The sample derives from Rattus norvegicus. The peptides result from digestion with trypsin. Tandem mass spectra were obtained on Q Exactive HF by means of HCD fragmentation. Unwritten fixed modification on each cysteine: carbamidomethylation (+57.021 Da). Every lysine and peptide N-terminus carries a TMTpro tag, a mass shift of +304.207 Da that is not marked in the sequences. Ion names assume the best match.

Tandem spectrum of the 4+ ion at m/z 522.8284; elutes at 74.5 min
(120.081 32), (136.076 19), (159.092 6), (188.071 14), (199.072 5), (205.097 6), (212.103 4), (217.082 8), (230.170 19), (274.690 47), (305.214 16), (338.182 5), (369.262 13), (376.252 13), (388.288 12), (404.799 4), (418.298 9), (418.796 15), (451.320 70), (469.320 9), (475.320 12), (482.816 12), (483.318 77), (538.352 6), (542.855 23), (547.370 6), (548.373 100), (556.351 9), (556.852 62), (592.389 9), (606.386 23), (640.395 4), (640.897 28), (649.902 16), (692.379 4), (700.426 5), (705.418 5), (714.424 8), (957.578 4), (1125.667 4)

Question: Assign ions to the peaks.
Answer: y1 +K 451.320; y2 +P 548.373; y2^2+ 274.690; b1^2+ +K 369.262; b2^2+ +V 418.796; b3^2+ +E 483.318; b4^2+ +F 556.852; b5^2+ +V 606.386; b6^2+ +S 649.902; b7^2+ +E 714.424; b6-H2O^2+ 640.897; b7-H2O^2+ 705.418; internal SE-H2O 199.072; internal SE 217.082; immonium F 120.081; intact tag 305.214

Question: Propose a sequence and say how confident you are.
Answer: KVEFVSELPK
Confidence in the match: secure

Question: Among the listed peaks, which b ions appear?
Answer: b1, b2, b3, b4, b5, b6 and b7.